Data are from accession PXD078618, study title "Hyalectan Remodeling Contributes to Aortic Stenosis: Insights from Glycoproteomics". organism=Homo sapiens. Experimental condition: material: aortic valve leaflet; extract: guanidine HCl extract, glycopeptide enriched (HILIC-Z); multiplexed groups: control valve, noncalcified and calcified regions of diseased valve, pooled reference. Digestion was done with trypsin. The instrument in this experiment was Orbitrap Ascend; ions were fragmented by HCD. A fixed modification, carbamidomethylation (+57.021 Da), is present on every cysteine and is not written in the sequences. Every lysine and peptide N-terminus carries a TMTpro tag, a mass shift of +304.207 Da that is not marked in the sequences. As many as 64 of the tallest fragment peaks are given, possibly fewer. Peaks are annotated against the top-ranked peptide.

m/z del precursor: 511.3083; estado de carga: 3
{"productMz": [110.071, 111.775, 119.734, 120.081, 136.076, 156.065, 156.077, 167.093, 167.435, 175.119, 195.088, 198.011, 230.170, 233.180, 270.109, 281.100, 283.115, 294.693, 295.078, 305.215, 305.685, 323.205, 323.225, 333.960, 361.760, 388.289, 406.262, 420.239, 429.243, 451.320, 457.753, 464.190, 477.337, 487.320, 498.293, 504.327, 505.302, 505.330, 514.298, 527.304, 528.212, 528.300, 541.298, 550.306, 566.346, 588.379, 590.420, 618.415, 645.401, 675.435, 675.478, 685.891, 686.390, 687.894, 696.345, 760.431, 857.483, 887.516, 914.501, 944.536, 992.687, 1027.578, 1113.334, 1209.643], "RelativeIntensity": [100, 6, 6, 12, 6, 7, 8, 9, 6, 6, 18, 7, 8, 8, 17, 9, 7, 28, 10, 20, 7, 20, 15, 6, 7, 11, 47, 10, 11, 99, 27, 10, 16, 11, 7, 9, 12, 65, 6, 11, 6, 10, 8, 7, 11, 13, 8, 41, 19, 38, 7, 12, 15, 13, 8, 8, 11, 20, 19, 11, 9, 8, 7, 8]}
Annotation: 451.320 [y1], 588.379 [y2], 294.693 [y2^2], 645.401 [y3], 323.205 [y3^2], 760.431 [y4], 857.483 [y5], 429.243 [y5^2], 914.501 [y6], 457.753 [y6^2], 1027.578 [y7], 514.298 [y7^2], 406.262 [b1], 505.330 [b2], 618.415 [b3], 675.435 [b4], 887.516 [b6], 944.536 [b7], 541.298 [b8^2], 420.239 [y5-18^2], 487.320 [b2-18], 477.337 [a2], 590.420 [a3], 505.302 [parent-18^3], 167.093 [GH-28 internal], 195.088 [GH internal], 270.109 [GPD internal], 110.071 [H immonium], 305.215 [tag ion]
Sequence: TVIGPDGHK
Certainty: 99%
Molecular formula: C56[13C]14H116N14[15N]4O19
Calculated monoisotopic mass: 1530.9015 Da
Error: +1.0 ppm
Explained intensity: 70%
Species: Homo sapiens